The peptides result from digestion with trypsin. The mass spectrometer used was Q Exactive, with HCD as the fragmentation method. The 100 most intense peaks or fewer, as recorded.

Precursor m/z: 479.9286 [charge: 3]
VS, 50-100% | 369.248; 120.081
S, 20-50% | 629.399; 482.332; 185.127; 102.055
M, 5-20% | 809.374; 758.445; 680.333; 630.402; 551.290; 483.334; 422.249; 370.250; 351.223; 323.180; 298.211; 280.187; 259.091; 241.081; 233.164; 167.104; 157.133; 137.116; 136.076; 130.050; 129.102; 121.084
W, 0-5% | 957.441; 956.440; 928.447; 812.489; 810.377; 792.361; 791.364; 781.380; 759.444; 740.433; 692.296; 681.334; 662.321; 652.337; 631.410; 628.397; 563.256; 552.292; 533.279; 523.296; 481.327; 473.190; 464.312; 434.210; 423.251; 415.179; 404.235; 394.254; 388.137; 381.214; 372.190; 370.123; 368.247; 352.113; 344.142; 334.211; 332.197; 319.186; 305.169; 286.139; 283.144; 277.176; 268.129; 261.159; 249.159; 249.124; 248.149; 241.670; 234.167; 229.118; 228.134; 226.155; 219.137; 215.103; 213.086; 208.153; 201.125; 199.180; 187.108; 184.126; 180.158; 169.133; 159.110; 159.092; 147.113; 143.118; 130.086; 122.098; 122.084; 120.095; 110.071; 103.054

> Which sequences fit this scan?
K(+8)ADVEEEFLALR(+10)
Certainty: 0.99

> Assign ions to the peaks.
imm(E) = 102.055; imm(F) = 120.081; imm(F) isotope = 121.084; a2 = 180.158; y1 = 185.127; DV-CO internal = 187.108; b2 = 208.153; DV internal = 215.103; VE internal = 229.118; FL-CO internal = 233.164; FL-CO internal isotope = 234.167; EE-H2O internal = 241.081; y4++ = 241.670; EE internal = 259.091; FL internal = 261.159; ADV internal = 286.139; y2 = 298.211; b3-H2O = 305.169; b3 = 323.180; FLA internal = 332.197; DVE internal = 344.142; y3 = 369.248; EEE-H2O internal = 370.123; y3 isotope = 370.250; EEE internal = 388.137; a4 = 394.254; b4-H2O = 404.235; ADVE internal = 415.179; b4 = 422.249; b4 isotope = 423.251; DVEE internal = 473.190; y4 = 482.332; y4 isotope = 483.334; a5 = 523.296; b5-H2O = 533.279; b5 = 551.290; b5 isotope = 552.292; y5 = 629.399; y5 isotope = 630.402; y5 2nd isotope = 631.410; a6 = 652.337; b6-H2O = 662.321; b6 = 680.333; b6 isotope = 681.334; y6-H2O = 740.433; y6 = 758.445; y6 isotope = 759.444; a7 = 781.380; b7-H2O = 791.364; b7-H2O isotope = 792.361; b7 = 809.374; b7 isotope = 810.377; a8 = 928.447; b8 = 956.440; b8 isotope = 957.441

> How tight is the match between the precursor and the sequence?
m/z calculated: 479.9283. Resulting error: +0.7 ppm.